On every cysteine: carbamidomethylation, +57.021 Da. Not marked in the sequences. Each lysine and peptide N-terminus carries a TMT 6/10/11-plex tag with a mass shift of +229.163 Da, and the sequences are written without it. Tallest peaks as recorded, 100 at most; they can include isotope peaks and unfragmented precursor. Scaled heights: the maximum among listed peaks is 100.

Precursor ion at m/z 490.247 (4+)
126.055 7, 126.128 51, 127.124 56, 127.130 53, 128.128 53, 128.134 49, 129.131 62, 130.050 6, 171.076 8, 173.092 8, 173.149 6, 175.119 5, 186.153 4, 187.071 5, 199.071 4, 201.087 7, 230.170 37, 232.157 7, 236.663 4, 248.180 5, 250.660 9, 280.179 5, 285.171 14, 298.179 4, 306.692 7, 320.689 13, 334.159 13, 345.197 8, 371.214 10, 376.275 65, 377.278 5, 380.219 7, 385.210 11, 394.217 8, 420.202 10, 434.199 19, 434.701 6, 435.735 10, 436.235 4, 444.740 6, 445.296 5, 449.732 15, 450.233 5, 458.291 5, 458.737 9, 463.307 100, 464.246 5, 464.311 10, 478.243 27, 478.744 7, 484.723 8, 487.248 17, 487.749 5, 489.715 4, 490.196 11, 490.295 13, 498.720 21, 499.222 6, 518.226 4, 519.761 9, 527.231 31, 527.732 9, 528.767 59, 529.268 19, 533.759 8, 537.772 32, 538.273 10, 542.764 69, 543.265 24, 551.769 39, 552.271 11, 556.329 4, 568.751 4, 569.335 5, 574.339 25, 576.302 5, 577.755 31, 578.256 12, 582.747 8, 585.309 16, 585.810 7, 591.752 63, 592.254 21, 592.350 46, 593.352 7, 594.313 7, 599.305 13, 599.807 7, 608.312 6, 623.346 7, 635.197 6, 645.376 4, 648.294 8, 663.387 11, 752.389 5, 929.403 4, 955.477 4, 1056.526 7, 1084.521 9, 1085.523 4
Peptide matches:
- NRS(ph)AEEGELAESK (prob. 99%)
Modifications: phosphorylation on S3
Molecular formula: C72[13C]8H135N20[15N]2O32P
Share of listed intensity explained: 69%
Order not shown by the fragments: N1-R2, A4-E5
Explained peaks: 376.275 = y1 | 463.307 = y2 | 232.157 = y2²⁺ | 592.350 = y3 | 663.387 = y4 | 250.660 = b2²⁺ | 334.159 = b3²⁺ | 434.199 = b5²⁺ | 498.720 = b6²⁺ | 527.231 = b7²⁺ | 591.752 = b8²⁺ | 648.294 = b9²⁺ | 445.296 = y2-H2O | 574.339 = y3-H2O | 645.376 = y4-H2O | 569.335 = b3-H3PO4 | 285.171 = b3-H3PO4²⁺ | 320.689 = b4-H3PO4²⁺ | 385.210 = b5-H3PO4²⁺ | 449.732 = b6-H3PO4²⁺ | 955.477 = b7-H3PO4 | 478.243 = b7-H3PO4²⁺ | 518.226 = b7-H2O²⁺ | 1084.521 = b8-H3PO4 | 542.764 = b8-H3PO4²⁺ | 582.747 = b8-H2O²⁺ | 599.305 = b9-H3PO4²⁺ | 173.092 = int. AE-CO | 187.071 = int. EG | 201.087 = int. AE | 230.170 = whole tag | 126.128 = tag reporter | 127.124 = tag reporter | 127.130 = tag reporter | 128.128 = tag reporter | 128.134 = tag reporter | 129.131 = tag reporter | 377.278 = y1 isotope | 434.701 = b5²⁺ isotope | 450.233 = b6-H3PO4²⁺ isotope | 464.311 = y2 isotope | 478.744 = b7-H3PO4²⁺ isotope | 499.222 = b6²⁺ isotope | 527.732 = b7²⁺ isotope | 543.265 = b8-H3PO4²⁺ isotope | 592.254 = b8²⁺ isotope | 593.352 = y3 isotope | 599.807 = b9-H3PO4²⁺ isotope | 1085.523 = b8-H3PO4 isotope

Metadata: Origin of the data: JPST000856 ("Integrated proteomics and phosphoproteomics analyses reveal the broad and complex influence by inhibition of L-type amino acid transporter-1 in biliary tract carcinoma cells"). Species sampled: Homo sapiens. Cells treated with JPH203 for 1 day; proteins digested, TMT-labelled, phosphopeptides enriched by immobilized metal affinity chromatography (IMAC) or whole proteome analysed; fractionated; LC-MS/MS on Q Exactive with MS2-based TMT quantitation. Experimental condition: strain: HuCCT1; material: biliary tract cancer cells; extract: IMAC phosphopeptide enrichment. Digest: trypsin. For these measurements the instrument was Q Exactive.